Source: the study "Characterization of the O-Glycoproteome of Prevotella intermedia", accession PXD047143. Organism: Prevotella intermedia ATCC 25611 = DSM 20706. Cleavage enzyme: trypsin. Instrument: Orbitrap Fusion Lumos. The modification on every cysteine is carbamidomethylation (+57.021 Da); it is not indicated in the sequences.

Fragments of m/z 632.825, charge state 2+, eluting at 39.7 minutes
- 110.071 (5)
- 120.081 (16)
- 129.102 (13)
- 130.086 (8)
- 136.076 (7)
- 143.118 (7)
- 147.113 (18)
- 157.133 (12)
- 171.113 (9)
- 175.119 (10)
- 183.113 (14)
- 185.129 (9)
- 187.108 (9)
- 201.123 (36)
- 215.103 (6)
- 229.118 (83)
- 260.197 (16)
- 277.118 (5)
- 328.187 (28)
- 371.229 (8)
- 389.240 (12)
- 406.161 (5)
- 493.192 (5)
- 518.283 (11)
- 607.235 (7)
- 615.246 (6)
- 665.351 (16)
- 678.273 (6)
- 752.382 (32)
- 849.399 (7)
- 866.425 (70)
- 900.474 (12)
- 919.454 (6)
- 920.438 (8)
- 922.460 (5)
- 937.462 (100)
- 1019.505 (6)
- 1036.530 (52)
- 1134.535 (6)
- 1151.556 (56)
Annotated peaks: 120.081 imm F, 129.102 y1-H2O, 130.086 y1-NH3, 143.118 int. VA-CO, 147.113 y1, 171.113 int. VA, 187.108 int. DV-CO, 201.123 a2, 215.103 int. DV, 229.118 b2, 260.197 y2, 277.118 int. FE, 328.187 b3, 371.229 y3-H2O, 389.240 y3, 406.161 int. FEE, 493.192 int. SFEE, 518.283 y4, 665.351 y5, 752.382 y6, 849.399 y7-NH3, 866.425 y7, 919.454 y8-H2O, 920.438 y8-NH3, 937.462 y8, 1019.505 y9-NH3, 1036.530 y9, 1134.535 y10-NH3, 1151.556 y10
Leading candidate: IDVANSFEELK (prob. 0.99)
PTMs: none | Elemental formula: C56H89N13O20 | Calculated monoisotopic mass: 1263.6347 Da | Intensity explained: 88% | Bond coverage: 10 of 10 | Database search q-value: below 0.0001 | Order not shown by the fragments: none